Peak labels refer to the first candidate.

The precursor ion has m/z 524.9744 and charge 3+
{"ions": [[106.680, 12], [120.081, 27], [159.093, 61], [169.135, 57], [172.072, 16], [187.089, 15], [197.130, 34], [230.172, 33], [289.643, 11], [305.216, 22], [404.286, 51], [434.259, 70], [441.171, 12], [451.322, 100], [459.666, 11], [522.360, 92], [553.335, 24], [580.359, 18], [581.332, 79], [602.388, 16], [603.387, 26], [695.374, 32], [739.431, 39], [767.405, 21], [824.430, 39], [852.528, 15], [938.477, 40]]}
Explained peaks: F immonium at 120.081, W immonium at 159.093, int(GN) at 172.072, tag ion at 305.216, b1 at 434.259, y1 at 451.322, y2 at 522.360, a2 at 553.335, b2 at 581.332, b3 at 767.405, b4 at 824.430, b5 at 938.477
Match: [+304.2071]-EFWGNIAK[+304.2071] - 99%
Chemical formula: C62[13C]14H115N13[15N]4O18
Calculated monoisotopic mass: 1571.8957 Da
Precursor error: +3.6 ppm
Matched intensity: 61%
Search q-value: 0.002
Neutral mass: 1571.901 Da

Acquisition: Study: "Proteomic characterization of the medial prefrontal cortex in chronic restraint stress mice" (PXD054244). The sample material stems from Mus musculus. The digestion used trypsin. Mass spectrometer: Orbitrap Fusion Lumos.